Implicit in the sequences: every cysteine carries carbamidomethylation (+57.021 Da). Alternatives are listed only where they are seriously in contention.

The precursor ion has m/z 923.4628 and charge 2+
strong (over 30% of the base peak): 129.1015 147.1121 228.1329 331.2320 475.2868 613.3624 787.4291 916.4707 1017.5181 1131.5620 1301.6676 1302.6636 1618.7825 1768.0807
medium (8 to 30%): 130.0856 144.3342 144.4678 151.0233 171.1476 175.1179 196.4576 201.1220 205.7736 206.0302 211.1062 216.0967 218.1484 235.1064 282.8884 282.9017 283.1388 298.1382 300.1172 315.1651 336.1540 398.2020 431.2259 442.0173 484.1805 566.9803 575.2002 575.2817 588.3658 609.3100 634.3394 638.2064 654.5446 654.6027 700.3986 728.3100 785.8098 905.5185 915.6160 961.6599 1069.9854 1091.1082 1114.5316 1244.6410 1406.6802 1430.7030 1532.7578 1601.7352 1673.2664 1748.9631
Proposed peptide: VQSTEGLNTESSPANLAK, probability 99%
PTMs: none
Formula: C76H128N22O31
Calculated monoisotopic mass: 1844.9116 Da
Error: -0.3 ppm
Share of listed intensity explained: 56%
Cleavages seen: 14 of 17
Protein match: Neurochondrin (NCDN, A0A671V1A3)
Location: 156-173
Taxon: Sparus aurata
Ion assignments: 129.10 -> y1-18, 130.09 -> y1-17, 147.11 -> y1, 201.12 -> y2-17, 211.11 -> b2-17, 216.10 -> QS internal, 218.15 -> y2, 228.13 -> b2, 283.14 -> PAN internal, 298.14 -> b3-17, 315.17 -> b3, 331.23 -> y3, 398.20 -> b4-18, 613.36 -> y6, 700.40 -> y7, 787.43 -> y8, 916.47 -> y9, 1017.52 -> y10, 1114.53 -> y11-17, 1131.56 -> y11, 1244.64 -> y12, 1301.67 -> y13, 1302.66 -> y13 M+1, 1430.70 -> y14, 1618.78 -> y16

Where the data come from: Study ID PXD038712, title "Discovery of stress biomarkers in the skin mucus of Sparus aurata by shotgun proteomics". The biological source of the sample is Sparus aurata. The sample: material: skin mucus; treatment: repeated net-handling. enzyme=trypsin. Mass spectrometer: Q Exactive.